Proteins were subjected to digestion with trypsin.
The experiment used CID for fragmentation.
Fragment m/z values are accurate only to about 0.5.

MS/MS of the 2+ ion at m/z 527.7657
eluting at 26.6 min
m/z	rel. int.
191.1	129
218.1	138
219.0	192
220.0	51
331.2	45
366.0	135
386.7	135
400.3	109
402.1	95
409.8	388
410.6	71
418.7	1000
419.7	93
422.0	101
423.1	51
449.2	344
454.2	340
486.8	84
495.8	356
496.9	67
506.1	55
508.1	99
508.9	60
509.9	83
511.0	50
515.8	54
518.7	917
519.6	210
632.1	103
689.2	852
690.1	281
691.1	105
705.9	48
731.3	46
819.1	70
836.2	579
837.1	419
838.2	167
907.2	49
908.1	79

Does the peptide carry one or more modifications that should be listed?
Yep: oxidation on M3.

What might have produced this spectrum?
FAM[Oxidation]GTEAIAK
ID confidence: 99%
Lower-ranked matches: none close

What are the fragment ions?
218.1 -> y2 | 331.2 -> y3 | 402.1 -> y4 | 632.1 -> y6 | 689.2 -> y7 | 836.2 -> y8 | 418.7 -> y8++ | 907.2 -> y9 | 454.2 -> y9++ | 219.0 -> b2 | 366.0 -> b3 | 908.1 -> b9 | 506.1 -> b5-H2O | 191.1 -> a2 | 518.7 -> parent-H2O++ | 690.1 -> y7 M+1

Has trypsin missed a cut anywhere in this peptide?
None present.

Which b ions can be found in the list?
b2, b3 and b9.